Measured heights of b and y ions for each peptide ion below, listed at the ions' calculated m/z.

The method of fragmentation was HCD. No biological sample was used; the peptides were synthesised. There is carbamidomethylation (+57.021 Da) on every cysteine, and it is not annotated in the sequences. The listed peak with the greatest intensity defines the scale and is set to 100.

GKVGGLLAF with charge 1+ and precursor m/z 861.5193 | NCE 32
186.124	26	b2
285.192	24	b3
342.214	16	b4
399.235	19	b5
512.319	67	b6
625.403	100	b7
676.403	14	y7
696.440	81	b8

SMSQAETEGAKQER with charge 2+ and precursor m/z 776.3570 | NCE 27
175.119	8	y1
219.080	14	b2
304.162	7	y2
306.112	2	b3
432.220	16	y3
434.170	8	b4
505.208	13	b5
524.257	3	y9^2
559.775	12	y10^2
560.315	10	y4
623.805	18	y11^2
631.352	8	y5
634.250	7	b6
667.321	100	y12^2
688.374	40	y6
732.841	6	y13^2
817.416	28	y7
864.340	2	b8
918.464	45	y8
992.399	2	b10
1047.506	50	y9
1118.544	37	y10
1246.602	3	y11
1333.634	13	y12
1377.595	3	b13

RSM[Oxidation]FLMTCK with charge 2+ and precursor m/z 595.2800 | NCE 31
147.113	56	y1
244.140	2	b2
307.143	100	y2
326.168	13	b5^2
391.176	6	b3
391.688	2	b6^2
408.191	58	y3
442.212	9	b7^2
538.244	20	b4
539.232	23	y4
651.328	56	b5
652.316	16	y5
782.369	79	b6
799.384	2	y6
883.416	67	b7
1033.452	3	y8
1043.447	31	b8

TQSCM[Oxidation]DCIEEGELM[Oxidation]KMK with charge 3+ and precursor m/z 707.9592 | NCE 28
147.113	8	y1
230.114	42	b2
278.153	4	y2
317.146	3	b3
406.248	4	y3
426.720	3	y7^2
491.241	3	y8^2
555.762	3	y9^2
749.833	4	y12^2
823.351	12	y13^2
852.432	14	y7
899.269	4	b7
903.366	16	y14^2
946.882	100	y15^2
981.474	12	y8
1110.517	14	y9

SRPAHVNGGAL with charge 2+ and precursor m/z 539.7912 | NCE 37
132.102	17	y1
203.139	10	y2
244.140	13	b2
275.148	70	b5^2
324.682	20	b6^2
381.704	39	b7^2
410.215	41	b8^2
412.230	13	b4
438.725	100	b9^2
474.244	18	b10^2
549.289	75	b5
648.358	23	b6
762.401	11	b7
835.442	5	y9
876.443	12	b9
947.481	5	b10

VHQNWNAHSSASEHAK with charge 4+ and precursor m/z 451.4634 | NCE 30
147.113	23	y1
178.108	17	y3^2
218.150	30	y2
237.135	100	b2
318.486	19	y9^3
355.209	30	y3
365.193	30	b3
408.696	17	y8^2
477.225	70	y9^2
479.236	26	b4
512.744	44	y10^2
529.235	16	b14^3
537.747	14	b9^2
569.765	45	y11^2
571.283	42	y5
642.321	29	y6
662.805	17	y12^2
816.385	54	y8

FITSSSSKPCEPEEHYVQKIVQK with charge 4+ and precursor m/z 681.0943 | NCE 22
261.160	20	b2
275.171	1	y2
362.207	4	b3
449.239	1	b4
499.940	1	y12^3
623.304	1	b6
628.649	1	y15^3
636.359	1	y10^2
660.300	1	b17^3
671.347	1	y16^3
700.358	1	y17^3
729.369	3	y18^3
749.407	2	y12^2
758.379	8	y19^3
787.390	14	y20^3
821.072	100	y21^3
858.767	2	y22^3
859.088	3	b22^3
942.470	1	y15^2

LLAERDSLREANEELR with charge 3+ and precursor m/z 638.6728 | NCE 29
175.119	14	y1
227.175	4	b2
288.203	43	y2
417.246	4	y3
527.804	4	b9^2
608.818	41	y10^2
660.331	3	y5
698.383	19	b6
731.368	3	y6
749.386	26	b13^2
813.908	100	b14^2
860.411	4	y7
870.450	13	b15^2

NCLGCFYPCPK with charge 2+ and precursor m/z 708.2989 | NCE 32
147.113	3	y1
244.166	42	y2
275.081	64	b2
388.165	21	b3
404.196	12	y3
445.186	4	b4
486.209	1	y7^2
501.249	100	y4
571.262	1	y9^2
605.217	1	b5
651.277	1	y10^2
664.312	27	y5
752.285	1	b6
811.381	18	y6
915.349	1	b7
971.411	16	y7
1028.433	72	y8
1141.517	34	y9
1301.548	1	y10

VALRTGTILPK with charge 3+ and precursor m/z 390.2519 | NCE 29
147.113	14	y1
171.113	8	b2
244.166	100	y2
357.250	7	y3
440.298	1	b4
443.279	1	y8^2
470.334	1	y4
499.821	20	y9^2
535.340	43	y10^2
571.381	1	y5
598.367	1	b6
628.403	1	y6
699.415	4	b7
729.451	2	y7
812.499	4	b8
925.583	1	b9

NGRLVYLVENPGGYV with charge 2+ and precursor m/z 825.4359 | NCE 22
281.150	14	y2
492.245	100	y5
540.325	23	b5
606.288	29	y6
685.365	22	b13^2
703.389	16	b6
735.331	15	y7
766.896	44	b14^2
816.473	37	b7
834.399	12	y8
915.541	38	b8
947.483	14	y9
1044.584	29	b9
1110.547	8	y10
1158.627	83	b10
1369.722	10	b13